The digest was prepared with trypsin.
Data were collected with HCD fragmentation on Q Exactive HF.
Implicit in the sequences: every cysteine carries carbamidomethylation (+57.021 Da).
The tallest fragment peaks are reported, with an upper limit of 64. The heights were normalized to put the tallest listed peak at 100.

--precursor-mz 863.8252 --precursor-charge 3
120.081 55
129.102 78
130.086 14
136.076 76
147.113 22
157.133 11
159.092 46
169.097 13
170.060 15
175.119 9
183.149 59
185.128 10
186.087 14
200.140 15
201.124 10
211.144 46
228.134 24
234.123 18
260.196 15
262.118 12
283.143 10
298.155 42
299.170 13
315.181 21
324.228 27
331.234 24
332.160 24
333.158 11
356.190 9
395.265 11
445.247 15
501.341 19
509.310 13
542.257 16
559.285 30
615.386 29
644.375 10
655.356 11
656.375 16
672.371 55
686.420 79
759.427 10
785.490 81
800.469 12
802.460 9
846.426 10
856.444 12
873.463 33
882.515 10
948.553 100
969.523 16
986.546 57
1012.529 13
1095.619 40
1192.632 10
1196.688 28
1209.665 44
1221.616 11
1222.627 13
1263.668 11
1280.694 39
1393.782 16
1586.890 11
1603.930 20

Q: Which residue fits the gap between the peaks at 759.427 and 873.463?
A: The spacing comes out at 114.036. That corresponds to asparagine (N), residue mass 114.043.

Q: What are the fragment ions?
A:
| m/z | ion |
|---|---|
| 147.113 | y1 |
| 260.196 | y2 |
| 331.234 | y3 |
| 501.341 | y5 |
| 615.386 | y6 |
| 686.420 | y7 |
| 785.490 | y8 |
| 948.553 | y9 |
| 1095.619 | y10 |
| 1209.665 | y11 |
| 1280.694 | y12 |
| 1393.782 | y13 |
| 1603.930 | y15 |
| 802.460 | y15(2+) |
| 315.181 | b2 |
| 759.427 | b6 |
| 873.463 | b7 |
| 986.546 | b8 |
| 1196.688 | b10 |
| 129.102 | y1-H2O |
| 130.086 | y1-NH3 |
| 1192.632 | y11-NH3 |
| 1263.668 | y12-NH3 |
| 1586.890 | y15-NH3 |
| 298.155 | b2-NH3 |
| 856.444 | b7-NH3 |
| 969.523 | b8-NH3 |
| 157.133 | internal LA-CO |
| 169.097 | internal PA |
| 183.149 | internal IP-CO |
| 185.128 | internal LA |
| 186.087 | internal AN |
| 200.140 | internal LN-CO |
| 211.144 | internal IP |
| 228.134 | internal LN |
| 234.123 | internal NF-CO |
| 262.118 | internal NF |
| 299.170 | internal LAN |
| 324.228 | internal IPI |
| 332.160 | internal PAY |
| 333.158 | internal ANF |
| 356.190 | internal ANGL |
| 395.265 | internal PILA |
| 445.247 | internal PAYL |
| 509.310 | internal PILAN |
| 559.285 | internal PAYLN |
| 656.375 | internal PILANF |
| 672.371 | internal PAYLNI |
| 120.081 | F immonium |
| 136.076 | Y immonium |
| 159.092 | W immonium |

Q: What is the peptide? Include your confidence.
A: WKPAYLNIPILANFYVANGLALK, 99%